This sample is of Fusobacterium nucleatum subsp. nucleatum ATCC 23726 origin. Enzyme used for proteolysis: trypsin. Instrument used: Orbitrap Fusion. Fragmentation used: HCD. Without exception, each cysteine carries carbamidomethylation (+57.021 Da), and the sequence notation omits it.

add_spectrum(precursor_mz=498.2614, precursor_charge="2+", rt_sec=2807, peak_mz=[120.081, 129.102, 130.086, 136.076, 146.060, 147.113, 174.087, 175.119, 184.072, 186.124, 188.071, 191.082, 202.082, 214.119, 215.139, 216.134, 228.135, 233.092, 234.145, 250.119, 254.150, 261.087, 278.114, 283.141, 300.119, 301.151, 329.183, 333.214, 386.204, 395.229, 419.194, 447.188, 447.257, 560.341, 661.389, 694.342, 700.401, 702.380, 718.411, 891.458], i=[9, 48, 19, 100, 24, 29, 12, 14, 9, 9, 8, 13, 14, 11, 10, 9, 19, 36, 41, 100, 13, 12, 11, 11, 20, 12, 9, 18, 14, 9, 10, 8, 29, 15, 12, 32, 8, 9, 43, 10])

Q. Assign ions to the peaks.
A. 129.102 y1-18 | 130.086 y1-17 | 136.076 immonium Y | 147.113 y1 | 186.124 int. NV-28 | 214.119 int. NV | 215.139 int. TI | 216.134 y2-18 | 228.135 int. IN | 234.145 y2 | 250.119 a2 | 261.087 b2-17 | 278.114 b2 | 283.141 int. NVS-18 | 301.151 int. NVS | 329.183 int. TIN | 333.214 y3 | 386.204 int. GTIN | 447.257 y4 | 560.341 y5 | 661.389 y6 | 700.401 y7-18 | 718.411 y7

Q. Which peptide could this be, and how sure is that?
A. NYGTINVSK [firm, 99%]

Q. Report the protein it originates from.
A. Autotransporter beta-domain protein (HMPREF0397_1283, D5RDJ8), residues 1672 to 1680.

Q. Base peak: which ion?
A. Assignment for m/z 250.119: a2, i.e. the first 2 residues (NY), charge 1+, minus CO.